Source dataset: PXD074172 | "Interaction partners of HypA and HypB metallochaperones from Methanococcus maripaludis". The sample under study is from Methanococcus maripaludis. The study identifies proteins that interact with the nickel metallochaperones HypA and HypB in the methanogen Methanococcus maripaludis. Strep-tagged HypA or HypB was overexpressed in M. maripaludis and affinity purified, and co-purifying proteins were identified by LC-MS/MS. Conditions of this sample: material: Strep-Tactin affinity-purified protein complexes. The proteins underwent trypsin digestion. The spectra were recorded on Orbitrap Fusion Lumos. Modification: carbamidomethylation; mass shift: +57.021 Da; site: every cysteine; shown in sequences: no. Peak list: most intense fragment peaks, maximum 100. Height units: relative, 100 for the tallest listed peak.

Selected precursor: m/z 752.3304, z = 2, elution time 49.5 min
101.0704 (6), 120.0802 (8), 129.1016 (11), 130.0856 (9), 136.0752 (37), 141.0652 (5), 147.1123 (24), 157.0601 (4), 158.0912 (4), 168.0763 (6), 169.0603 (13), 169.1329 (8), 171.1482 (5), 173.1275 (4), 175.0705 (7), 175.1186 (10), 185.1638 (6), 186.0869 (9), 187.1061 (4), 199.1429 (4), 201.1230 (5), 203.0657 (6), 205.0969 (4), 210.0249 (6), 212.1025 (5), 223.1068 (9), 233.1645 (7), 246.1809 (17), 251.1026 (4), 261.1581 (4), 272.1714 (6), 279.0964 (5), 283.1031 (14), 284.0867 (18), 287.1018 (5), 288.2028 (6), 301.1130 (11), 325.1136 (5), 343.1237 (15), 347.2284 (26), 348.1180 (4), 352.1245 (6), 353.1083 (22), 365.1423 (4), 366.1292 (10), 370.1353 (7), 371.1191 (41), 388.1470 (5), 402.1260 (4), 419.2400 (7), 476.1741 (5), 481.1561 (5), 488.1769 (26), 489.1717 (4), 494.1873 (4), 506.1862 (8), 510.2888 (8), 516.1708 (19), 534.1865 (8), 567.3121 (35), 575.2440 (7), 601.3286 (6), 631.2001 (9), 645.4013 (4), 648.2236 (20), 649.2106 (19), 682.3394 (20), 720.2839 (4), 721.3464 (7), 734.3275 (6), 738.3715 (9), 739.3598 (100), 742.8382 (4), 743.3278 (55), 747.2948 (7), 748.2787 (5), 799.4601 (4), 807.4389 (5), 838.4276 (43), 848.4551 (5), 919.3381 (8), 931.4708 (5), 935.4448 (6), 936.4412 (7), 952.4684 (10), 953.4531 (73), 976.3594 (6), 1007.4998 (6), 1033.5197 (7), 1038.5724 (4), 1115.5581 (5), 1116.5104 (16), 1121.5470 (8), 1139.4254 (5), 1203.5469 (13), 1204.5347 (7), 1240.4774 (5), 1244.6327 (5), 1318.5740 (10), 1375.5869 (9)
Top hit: QGDSYDVGN(deam)GYTVK
Confidence: secure
Runners-up: none found
PTMs: deamidation on N9
Molecular formula: C64H94N16O26
Precursor error: -4.2 ppm
Bonds covered: 13 of 13
From protein: S-layer protein (TIGR01564 family) (HNP95_001209, A0A7J9PWD1)
Protein positions: 274-287
Precursor neutral mass: 1502.646 Da
Stretches of unproven order: none
Fragment matches: 147.11 [y1], 246.18 [y2], 347.23 [y3], 510.29 [y4], 567.31 [y5], 682.34 [y6], 739.36 [y7], 838.43 [y8], 953.45 [y9], 1116.51 [y10], 1203.55 [y11], 1318.57 [y12], 1375.59 [y13], 186.09 [b2], 301.11 [b3], 388.15 [b4], 129.10 [y1-H2O], 130.09 [y1-NH3], 721.35 [y7-H2O], 935.44 [y9-H2O], 168.08 [b2-H2O], 169.06 [b2-NH3], 283.10 [b3-H2O], 284.09 [b3-NH3], 370.14 [b4-H2O], 371.12 [b4-NH3], 534.19 [b5-NH3], 648.22 [b6-H2O], 649.21 [b6-NH3], 747.29 [b7-H2O], 748.28 [b7-NH3], 919.34 [b9-H2O], 976.36 [b10-H2O], 1139.43 [b11-H2O], 1240.48 [b12-H2O], 101.07 [a1], 158.09 [a2], 743.33 [p-H2O 2+], 173.13 [internal TV-CO], 175.07 [internal DS-CO], 201.12 [internal TV], 203.07 [internal DS], 223.11 [internal SY-CO], 251.10 [internal SY], 279.10 [internal YD], 348.12 [internal DSY-H2O], 366.13 [internal DSY], 481.16 [internal DSYD], 136.08 [imm Y], 936.44 [y9-H2O isotope]